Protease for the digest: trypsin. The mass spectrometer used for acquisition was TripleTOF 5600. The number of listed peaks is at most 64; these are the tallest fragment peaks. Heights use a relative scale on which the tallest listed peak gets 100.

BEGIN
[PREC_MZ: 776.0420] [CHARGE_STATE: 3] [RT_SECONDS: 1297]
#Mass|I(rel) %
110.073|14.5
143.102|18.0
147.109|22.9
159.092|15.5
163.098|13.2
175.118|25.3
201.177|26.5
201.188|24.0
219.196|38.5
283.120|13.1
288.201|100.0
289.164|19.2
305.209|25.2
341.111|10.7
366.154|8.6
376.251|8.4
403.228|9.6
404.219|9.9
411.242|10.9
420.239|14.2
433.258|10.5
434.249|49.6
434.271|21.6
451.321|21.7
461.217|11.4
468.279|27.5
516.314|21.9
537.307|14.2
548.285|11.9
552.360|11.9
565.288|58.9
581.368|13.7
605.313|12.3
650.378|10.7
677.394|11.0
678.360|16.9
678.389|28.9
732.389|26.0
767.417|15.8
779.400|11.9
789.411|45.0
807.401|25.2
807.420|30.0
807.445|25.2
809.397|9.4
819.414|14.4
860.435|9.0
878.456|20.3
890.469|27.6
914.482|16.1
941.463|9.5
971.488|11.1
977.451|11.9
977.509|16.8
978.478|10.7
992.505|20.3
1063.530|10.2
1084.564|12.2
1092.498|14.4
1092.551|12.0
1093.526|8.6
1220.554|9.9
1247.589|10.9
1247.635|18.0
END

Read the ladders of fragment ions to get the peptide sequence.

The 3+ precursor ion, m/z 776.0420, has neutral mass 2325.104 Da.

The y-ion series, read from the C-terminus, with a start of 19.018 (water plus a proton):
y1 175.118: +156.100 = R
y2 288.201: +113.083 = L/I
y3 403.228: +115.027 = D
y4 516.314: +113.086 = L/I
y6 732.389: +216.075 = a gap that may be D + T, or E + S (this step gives no order)
y7 789.411: +57.022 = G
y8 890.469: +101.058 = T
Going from the last y ion to the whole peptide (MH+): 1435.64 = unidentified residues

Reading from the N-terminal end, the b series starts at a proton (1.007):
b1 434.249: +433.242 = E with the terminal +304.21
b2 565.288: +131.039 = M
b3 678.389: +113.101 = L/I
b4 807.420: +129.031 = E
b5 878.456: +71.036 = A
b6 992.505: +114.049 = N

The complement of y 890.469 lies 444.14 from b 992.505: unidentified residues

The steps fix (itraq8)-EMLEAN[gap 444.14]TG[gap 216.075]LDLR, where a mass stands for residues that they leave open. Each L may be isoleucine.

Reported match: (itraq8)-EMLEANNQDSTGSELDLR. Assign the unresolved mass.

444.14 Da is NQDS, whose residues add up to 444.160.
216.075 Da is SE, whose residues add up to 216.075.
Total: 2325.106 Da calculated, 2325.104 Da from the precursor.

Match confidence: 99%
Assignments:
y1: 175.12
y2: 288.20
y3: 403.23
y4: 516.31
y6: 732.39
y7: 789.41
y8: 890.47
y10: 1092.50
y11: 1220.55
b1: 434.25
b2: 565.29
b3: 678.39
b4: 807.42
b5: 878.46
b6: 992.51
b5-H2O: 860.44
a2: 537.31
a3: 650.38
intact tag: 305.21